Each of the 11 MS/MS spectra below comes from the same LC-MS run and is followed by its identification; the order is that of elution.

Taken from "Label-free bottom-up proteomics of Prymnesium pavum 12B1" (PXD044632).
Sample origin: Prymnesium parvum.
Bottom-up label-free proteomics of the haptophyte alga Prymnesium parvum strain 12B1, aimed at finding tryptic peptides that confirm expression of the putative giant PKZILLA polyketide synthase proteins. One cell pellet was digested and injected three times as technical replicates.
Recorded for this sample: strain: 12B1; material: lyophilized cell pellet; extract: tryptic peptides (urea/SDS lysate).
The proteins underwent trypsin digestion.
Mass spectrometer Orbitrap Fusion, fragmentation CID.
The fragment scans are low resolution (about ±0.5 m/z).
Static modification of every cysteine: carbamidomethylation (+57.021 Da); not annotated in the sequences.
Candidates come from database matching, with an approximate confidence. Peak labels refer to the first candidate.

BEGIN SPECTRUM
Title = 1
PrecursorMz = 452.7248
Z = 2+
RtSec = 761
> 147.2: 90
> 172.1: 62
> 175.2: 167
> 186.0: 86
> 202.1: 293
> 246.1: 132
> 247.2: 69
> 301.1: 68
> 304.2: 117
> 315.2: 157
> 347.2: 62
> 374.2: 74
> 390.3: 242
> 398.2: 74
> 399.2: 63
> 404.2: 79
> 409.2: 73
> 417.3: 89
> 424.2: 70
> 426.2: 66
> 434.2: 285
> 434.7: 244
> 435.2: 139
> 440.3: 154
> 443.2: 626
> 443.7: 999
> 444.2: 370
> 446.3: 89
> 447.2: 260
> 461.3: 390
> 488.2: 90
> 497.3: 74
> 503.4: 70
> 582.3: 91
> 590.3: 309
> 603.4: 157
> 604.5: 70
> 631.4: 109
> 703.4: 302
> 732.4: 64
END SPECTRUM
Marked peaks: {"175.2": "y1 +R", "246.1": "y2 +A", "374.2": "y3 +Q", "461.3": "y4 +S", "590.3": "y5 +E", "703.4": "y6 +L", "409.2": "y7++ +N", "202.1": "b2 +SN", "315.2": "b3 +L", "426.2": "b4-H2O", "503.4": "a5", "631.4": "a6", "443.7": "prec-H2O++"}
Best candidate: SNLESQAR, almost certain
Modified residues: none
Share of listed intensity explained: 45%
Protein's organism: Prymnesium parvum
Observed mass: 903.435 Da
Stretches of unproven order: none

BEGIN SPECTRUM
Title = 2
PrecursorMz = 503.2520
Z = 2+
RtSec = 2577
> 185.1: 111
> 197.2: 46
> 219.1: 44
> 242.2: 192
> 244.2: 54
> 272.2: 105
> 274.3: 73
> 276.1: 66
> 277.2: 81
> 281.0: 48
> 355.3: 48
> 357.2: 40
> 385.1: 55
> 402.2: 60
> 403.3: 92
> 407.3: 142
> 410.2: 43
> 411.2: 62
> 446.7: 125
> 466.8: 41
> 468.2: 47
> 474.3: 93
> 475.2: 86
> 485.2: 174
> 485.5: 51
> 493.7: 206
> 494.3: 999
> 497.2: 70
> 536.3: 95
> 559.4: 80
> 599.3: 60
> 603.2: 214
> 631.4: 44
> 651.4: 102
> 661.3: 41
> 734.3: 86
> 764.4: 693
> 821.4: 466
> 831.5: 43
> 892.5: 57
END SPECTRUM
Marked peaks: {"274.3": "y2 +VR", "403.3": "y3 +E", "474.3": "y4 +A", "734.3": "y6 +ME", "821.4": "y7 +S", "411.2": "y7++", "892.5": "y8 +A", "446.7": "y8++", "185.1": "b2 +LA", "272.2": "b3 +S", "831.5": "b8", "402.2": "y7-H2O++", "244.2": "a3", "603.2": "b6 or y5", "494.3": "prec-H2O++"}
Best candidate: LASMEAEVR, almost certain
Modified residues: none
Share of listed intensity explained: 50%
Protein's organism: Prymnesium parvum
Observed mass: 1004.489 Da
Stretches of unproven order: M4-E5

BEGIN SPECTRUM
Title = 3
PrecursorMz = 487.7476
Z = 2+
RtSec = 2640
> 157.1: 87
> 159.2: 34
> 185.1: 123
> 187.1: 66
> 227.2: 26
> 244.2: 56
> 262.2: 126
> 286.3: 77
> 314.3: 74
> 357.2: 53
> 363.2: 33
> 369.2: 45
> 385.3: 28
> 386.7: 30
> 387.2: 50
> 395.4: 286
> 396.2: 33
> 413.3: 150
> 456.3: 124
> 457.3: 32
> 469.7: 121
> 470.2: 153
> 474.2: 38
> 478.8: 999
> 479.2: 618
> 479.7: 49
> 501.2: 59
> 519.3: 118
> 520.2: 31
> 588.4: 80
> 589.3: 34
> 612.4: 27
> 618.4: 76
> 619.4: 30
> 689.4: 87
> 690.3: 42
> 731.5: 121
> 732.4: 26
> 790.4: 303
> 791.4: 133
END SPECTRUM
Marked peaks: {"501.2": "y3 +YYR", "588.4": "y4 +S", "689.4": "y5 +T", "790.4": "y6 +T", "185.1": "b2 +AL", "286.3": "b3 +T", "387.2": "b4 +T", "474.2": "b5 +S", "369.2": "b4-H2O", "456.3": "b5-H2O", "157.1": "a2 or y1-H2O", "478.8": "prec-H2O++", "457.3": "b5-H2O M+1", "589.3": "y4 M+1", "690.3": "y5 M+1", "791.4": "y6 M+1"}
Best candidate: ALTTSYYR, almost certain
Modified residues: none
Share of listed intensity explained: 49%
Protein's organism: Prymnesium parvum
Observed mass: 973.481 Da
Stretches of unproven order: A1-L2, Y6-R8

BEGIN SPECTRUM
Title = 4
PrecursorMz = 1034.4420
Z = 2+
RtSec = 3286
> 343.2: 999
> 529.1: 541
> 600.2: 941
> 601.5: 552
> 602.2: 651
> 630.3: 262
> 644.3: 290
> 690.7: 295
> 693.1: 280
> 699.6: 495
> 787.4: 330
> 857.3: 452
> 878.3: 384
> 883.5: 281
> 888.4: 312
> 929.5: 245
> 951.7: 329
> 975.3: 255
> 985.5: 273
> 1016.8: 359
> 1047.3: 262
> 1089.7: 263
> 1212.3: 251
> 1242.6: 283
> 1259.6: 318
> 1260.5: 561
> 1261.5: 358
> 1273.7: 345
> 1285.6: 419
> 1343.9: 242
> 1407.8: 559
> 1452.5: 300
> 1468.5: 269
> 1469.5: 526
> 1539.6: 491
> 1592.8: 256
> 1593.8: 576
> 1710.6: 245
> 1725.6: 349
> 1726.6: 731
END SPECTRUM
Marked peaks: {"343.2": "y3 +PAR", "600.2": "y6 +AAD", "699.6": "y7 +V", "857.3": "y9 +AS", "602.2": "y13++", "1259.6": "y14 +G", "630.3": "y14++", "1468.5": "b15", "1539.6": "b16 +A", "1725.6": "b18 +AD", "1242.6": "y14-NH3", "644.3": "b6-H2O", "1592.8": "b17-H2O", "529.1": "y5 or b5-H2O"}
Best candidate: STQDDDFGNSGSASVAADPAR, highly likely
Modified residues: none
Share of listed intensity explained: 41%
Protein's organism: Prymnesium parvum
Observed mass: 2066.869 Da
Stretches of unproven order: S1-F7, N9-S12, A13-S14, A17-D18, P19-R21

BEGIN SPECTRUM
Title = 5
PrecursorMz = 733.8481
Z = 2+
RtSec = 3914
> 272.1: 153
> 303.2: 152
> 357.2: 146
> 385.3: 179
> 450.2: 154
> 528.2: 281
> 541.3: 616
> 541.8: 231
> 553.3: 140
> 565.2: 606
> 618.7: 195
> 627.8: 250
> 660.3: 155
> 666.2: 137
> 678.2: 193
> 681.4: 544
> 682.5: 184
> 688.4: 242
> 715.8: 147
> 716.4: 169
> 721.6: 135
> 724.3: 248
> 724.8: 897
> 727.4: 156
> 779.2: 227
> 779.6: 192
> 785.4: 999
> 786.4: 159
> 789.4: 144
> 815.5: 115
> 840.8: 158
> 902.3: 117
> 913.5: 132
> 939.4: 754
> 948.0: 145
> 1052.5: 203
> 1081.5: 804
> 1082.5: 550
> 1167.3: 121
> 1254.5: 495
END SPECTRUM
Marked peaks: {"303.2": "y3 +GAR", "450.2": "y4 +M(+15.99)", "565.2": "y5 +D", "678.2": "y6 +I", "779.2": "y7 +T", "939.4": "y8 +C", "1052.5": "y9 +L", "1167.3": "y10 +D", "1254.5": "y11 +S", "627.8": "y11++", "528.2": "b5", "688.4": "b6 +C", "789.4": "b7 +T", "902.3": "b8 +I", "272.1": "a3", "660.3": "y6-H2O or a6", "724.8": "prec-H2O++"}
Best candidate: IVSDLCTIDM(+15.99)GAR, almost certain
Modified residues: oxidation on M10
Share of listed intensity explained: 44%
Protein's organism: Prymnesium parvum
Observed mass: 1465.682 Da
Stretches of unproven order: I1-V2, G11-R13

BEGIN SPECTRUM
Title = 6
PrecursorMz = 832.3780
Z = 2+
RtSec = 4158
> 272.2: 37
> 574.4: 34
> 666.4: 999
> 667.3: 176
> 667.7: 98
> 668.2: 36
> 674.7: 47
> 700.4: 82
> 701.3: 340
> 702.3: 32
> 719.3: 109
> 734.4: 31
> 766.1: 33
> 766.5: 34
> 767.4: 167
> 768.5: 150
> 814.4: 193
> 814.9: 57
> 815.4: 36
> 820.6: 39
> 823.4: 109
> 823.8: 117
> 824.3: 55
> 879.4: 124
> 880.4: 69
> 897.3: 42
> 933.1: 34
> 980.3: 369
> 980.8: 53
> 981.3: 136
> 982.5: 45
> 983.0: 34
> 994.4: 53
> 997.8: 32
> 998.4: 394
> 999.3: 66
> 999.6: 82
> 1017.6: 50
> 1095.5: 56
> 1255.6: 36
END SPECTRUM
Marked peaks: {"272.2": "y2 +PR", "666.4": "y6", "767.4": "y7 +T", "1255.6": "y12", "897.3": "b8", "998.4": "b9 +T", "766.1": "b7-H2O", "879.4": "b8-H2O", "980.3": "b9-H2O", "823.4": "prec-H2O++", "667.3": "y6 M+1", "999.3": "b9 M+1"}
Best candidate: CTFCGGTLTPPAEPR, almost certain
Modified residues: only the fixed ones
Share of listed intensity explained: 54%
Protein's organism: Prymnesium parvum
Observed mass: 1662.741 Da
Stretches of unproven order: C1-F3, C4-L8, P10-E13, P14-R15

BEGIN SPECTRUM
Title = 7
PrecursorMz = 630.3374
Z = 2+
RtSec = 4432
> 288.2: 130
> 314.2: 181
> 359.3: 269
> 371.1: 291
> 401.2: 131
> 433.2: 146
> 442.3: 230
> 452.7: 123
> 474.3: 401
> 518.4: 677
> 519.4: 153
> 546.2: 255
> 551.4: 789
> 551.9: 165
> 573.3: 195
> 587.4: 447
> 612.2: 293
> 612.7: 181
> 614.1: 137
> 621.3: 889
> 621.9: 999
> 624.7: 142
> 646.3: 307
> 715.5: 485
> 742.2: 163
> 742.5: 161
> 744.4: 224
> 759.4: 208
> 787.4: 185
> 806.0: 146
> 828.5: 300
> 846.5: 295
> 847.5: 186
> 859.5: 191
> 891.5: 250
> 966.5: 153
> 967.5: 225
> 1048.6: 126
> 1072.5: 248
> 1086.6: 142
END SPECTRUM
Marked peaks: {"518.4": "y4", "646.3": "y5 +Q", "759.4": "y6 +L", "846.5": "y7 +S", "742.2": "b8", "1086.6": "y10-NH3", "621.3": "prec-H2O++", "519.4": "y4 M+1", "847.5": "y7 M+1"}
Best candidate: VGEGASLQPFVR, highly likely
Modified residues: none
Share of listed intensity explained: 27%
Protein's organism: Prymnesium parvum
Observed mass: 1258.660 Da
Stretches of unproven order: V1-A5, P9-R12

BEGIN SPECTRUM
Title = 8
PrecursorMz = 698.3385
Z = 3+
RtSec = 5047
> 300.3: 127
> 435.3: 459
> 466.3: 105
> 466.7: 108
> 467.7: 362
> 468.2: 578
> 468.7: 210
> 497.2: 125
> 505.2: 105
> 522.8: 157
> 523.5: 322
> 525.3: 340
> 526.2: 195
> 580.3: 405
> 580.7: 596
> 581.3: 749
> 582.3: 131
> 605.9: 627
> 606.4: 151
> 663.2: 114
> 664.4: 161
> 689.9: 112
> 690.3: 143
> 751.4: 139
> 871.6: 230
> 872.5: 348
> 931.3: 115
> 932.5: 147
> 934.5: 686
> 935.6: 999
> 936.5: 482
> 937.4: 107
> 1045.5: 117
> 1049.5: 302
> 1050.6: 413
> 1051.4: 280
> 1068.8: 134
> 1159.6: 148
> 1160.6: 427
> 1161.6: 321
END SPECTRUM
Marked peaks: {"435.3": "y3 +FIR", "934.5": "y8", "467.7": "y8++", "1049.5": "y9 +D", "525.3": "y9++", "931.3": "b10", "466.3": "b10++", "522.8": "b11++ +L", "1159.6": "b12 +D", "580.7": "b12++", "663.2": "y5 or b14-H2O++"}
Best candidate: ATHTAGGYTALDPSSPMFIR, highly likely
Modified residues: none
Share of listed intensity explained: 29%
Protein's organism: Prymnesium parvum
Observed mass: 2091.994 Da
Stretches of unproven order: A1-A10, P13-M17, F18-R20

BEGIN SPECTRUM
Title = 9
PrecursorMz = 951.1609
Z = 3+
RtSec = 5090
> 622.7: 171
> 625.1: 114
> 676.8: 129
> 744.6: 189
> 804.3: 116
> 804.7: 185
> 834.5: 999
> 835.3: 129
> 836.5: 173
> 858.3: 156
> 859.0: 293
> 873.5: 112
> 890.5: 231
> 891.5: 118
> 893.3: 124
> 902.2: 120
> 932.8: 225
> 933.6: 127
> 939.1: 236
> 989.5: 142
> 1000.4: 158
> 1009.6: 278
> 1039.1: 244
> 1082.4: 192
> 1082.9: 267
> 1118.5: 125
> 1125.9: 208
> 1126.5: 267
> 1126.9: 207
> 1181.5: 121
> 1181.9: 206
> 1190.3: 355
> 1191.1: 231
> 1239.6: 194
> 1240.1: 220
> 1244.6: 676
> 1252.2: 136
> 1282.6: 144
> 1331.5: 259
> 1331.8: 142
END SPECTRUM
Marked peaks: {"834.5": "y8", "1244.6": "y12", "622.7": "y12++", "1331.5": "y13 +S", "1240.1": "y25++", "804.7": "b17++", "1009.6": "b21++", "1252.2": "b26++"}
Best candidate: SSTPAIRPEPAAALSASPVDVPSTSLSSR, highly likely
Modified residues: none
Share of listed intensity explained: 34%
Protein's organism: Prymnesium parvum
Observed mass: 2850.461 Da
Stretches of unproven order: S1-P4, A5-A16, P18-V21, P22-L26, S27-R29

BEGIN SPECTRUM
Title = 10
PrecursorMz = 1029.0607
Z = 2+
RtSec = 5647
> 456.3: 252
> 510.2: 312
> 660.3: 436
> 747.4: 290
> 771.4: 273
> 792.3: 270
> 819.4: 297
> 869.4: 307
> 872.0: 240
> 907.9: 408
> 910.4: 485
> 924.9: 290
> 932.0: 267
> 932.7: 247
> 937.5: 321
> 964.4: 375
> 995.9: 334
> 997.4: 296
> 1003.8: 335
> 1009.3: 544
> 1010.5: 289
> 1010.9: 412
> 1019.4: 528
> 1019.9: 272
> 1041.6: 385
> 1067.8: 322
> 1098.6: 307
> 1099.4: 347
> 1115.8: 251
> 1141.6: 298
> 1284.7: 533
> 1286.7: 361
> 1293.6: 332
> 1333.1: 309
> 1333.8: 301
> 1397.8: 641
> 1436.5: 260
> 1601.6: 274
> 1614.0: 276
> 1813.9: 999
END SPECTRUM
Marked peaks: {"771.4": "y7", "1041.6": "y9 +NR", "1098.6": "y10 +G", "1284.7": "y12 +GE", "1397.8": "y13 +I", "872.0": "y16++ +VFV", "660.3": "b6", "1286.7": "b12", "1614.0": "b15 +PMV", "1813.9": "b17 +SL", "1019.9": "prec-H2O++"}
Best candidate: LSNVFVIGEGNRPMVSLPK, highly likely
Modified residues: none
Share of listed intensity explained: 33%
Protein's organism: Prymnesium parvum
Observed mass: 2056.107 Da
Stretches of unproven order: L1-N3, V4-V6, G8-E9, N11-R12, P13-V15, S16-L17, P18-K19

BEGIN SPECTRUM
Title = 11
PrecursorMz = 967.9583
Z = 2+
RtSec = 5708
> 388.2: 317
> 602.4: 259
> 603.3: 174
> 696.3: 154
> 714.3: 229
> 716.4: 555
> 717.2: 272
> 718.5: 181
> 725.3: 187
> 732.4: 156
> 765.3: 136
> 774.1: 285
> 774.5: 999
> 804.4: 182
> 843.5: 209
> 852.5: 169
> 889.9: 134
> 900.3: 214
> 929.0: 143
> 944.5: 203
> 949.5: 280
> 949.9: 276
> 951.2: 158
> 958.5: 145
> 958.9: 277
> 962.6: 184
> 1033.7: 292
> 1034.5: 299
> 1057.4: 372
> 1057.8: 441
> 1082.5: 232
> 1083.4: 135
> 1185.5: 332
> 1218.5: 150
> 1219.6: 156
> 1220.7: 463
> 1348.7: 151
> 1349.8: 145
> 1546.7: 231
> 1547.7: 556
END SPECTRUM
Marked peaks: {"603.3": "y6", "716.4": "y7 +I", "1057.4": "y10 +PED", "1185.5": "y11 +Q", "1546.7": "y14 +FTI", "774.1": "y14++", "732.4": "b7-H2O", "958.5": "b9-NH3", "958.9": "prec-H2O++", "717.2": "y7 M+1"}
Best candidate: MGAEFTIQPEDIVGGNEK, highly likely
Modified residues: none
Share of listed intensity explained: 27%
Protein's organism: Prymnesium parvum
Observed mass: 1933.902 Da
Stretches of unproven order: M1-E4, F5-I7, P9-D11, V13-K18